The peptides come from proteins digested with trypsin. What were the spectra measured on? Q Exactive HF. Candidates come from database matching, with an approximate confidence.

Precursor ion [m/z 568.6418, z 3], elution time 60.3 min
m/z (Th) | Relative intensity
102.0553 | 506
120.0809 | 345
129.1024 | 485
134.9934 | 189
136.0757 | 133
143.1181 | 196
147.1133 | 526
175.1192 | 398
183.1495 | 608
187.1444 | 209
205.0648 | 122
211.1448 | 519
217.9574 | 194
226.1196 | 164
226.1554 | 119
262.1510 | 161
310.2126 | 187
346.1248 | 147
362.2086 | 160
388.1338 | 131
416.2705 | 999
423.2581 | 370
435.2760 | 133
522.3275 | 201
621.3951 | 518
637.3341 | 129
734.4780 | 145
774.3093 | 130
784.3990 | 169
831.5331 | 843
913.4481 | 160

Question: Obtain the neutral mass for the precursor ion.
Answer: Mass (neutral) 1702.904 Da, computed as (m/z − 1.00728) × 3.

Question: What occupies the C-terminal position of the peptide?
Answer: The residue is lysine (K).

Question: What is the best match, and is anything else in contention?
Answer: VASEEEEVPLVVYLK
ID confidence: confident
Runners-up: none

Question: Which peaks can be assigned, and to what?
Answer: 102.0553 -> Imm-E | 129.1024 -> y1-H2O+ | 136.0757 -> Imm-Y | 143.1181 -> a2+ | 147.1133 -> y1+ | 183.1495 -> int PL-CO | 211.1448 -> int PL | 310.2126 -> int VPL | 346.1248 -> int SEE | 362.2086 -> int VVY | 388.1338 -> int EEE | 416.2705 -> y7++ | 423.2581 -> y3+ | 522.3275 -> y4+ | 621.3951 -> y5+ | 734.4780 -> y6+ | 774.3093 -> b7+ | 831.5331 -> y7+

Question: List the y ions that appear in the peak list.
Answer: y1, y3, y4, y5, y6 and y7.